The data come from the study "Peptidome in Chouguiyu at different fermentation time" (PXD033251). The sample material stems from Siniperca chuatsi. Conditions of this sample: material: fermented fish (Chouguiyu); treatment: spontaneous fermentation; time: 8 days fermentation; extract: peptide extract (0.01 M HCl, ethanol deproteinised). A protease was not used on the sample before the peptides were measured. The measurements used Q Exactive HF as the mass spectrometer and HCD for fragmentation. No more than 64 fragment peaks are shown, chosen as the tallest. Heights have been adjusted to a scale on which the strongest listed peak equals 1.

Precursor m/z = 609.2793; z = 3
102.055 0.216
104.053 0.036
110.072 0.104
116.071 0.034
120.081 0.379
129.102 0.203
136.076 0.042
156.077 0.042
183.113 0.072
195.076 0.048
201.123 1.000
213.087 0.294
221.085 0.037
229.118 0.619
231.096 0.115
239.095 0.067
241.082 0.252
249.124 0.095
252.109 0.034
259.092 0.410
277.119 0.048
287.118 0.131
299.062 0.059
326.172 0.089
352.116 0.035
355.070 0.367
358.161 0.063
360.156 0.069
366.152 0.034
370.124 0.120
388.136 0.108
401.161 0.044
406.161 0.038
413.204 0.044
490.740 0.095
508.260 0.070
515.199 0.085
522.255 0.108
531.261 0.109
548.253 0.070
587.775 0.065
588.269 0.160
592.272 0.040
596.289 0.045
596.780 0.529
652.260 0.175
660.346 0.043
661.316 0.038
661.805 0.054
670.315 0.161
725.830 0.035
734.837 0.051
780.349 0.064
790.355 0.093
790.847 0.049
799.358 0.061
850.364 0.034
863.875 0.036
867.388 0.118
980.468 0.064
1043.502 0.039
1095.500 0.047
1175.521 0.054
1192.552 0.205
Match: VEEEFPDLSKHNNHM
Confidence: very high, 99%
PTMs: none | Theoretical neutral mass: 1824.8101 Da | Precursor error: +3.3 ppm | Matched intensity: 81% | Bonds covered: 13 of 14 | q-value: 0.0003 | Measured neutral mass: 1824.816 Da
What each peak is:
* 102.055 = E immonium
* 104.053 = M immonium
* 110.072 = H immonium
* 120.081 = F immonium
* 201.123 = a2
* 213.087 = int. PD
* 229.118 = b2
* 231.096 = int. EE-CO
* 241.082 = int. EE-H2O
* 249.124 = int. EF-CO
* 252.109 = int. HN
* 259.092 = int. EE
* 277.119 = int. EF
* 287.118 = y2
* 326.172 = int. PDL
* 358.161 = b3
* 360.156 = int. FPD
* 366.152 = int. HNN
* 370.124 = int. EEE-H2O
* 388.136 = int. EEE
* 401.161 = y3
* 406.161 = int. EEF
* 413.204 = int. PDLS
* 490.740 = y8++
* 515.199 = y4
* 548.253 = y9++
* 588.269 = y10-NH3++
* 596.780 = y10++
* 652.260 = y5
* 661.316 = y11-H2O++
* 661.805 = y11-NH3++
* 670.315 = y11++
* 725.830 = y12-H2O++
* 734.837 = y12++
* 780.349 = y6
* 790.355 = y13-H2O++
* 790.847 = y13-NH3++
* 799.358 = y13++
* 850.364 = y7-NH3
* 863.875 = y14++
* 867.388 = y7
* 980.468 = y8
* 1095.500 = y9
* 1175.521 = y10-NH3
* 1192.552 = y10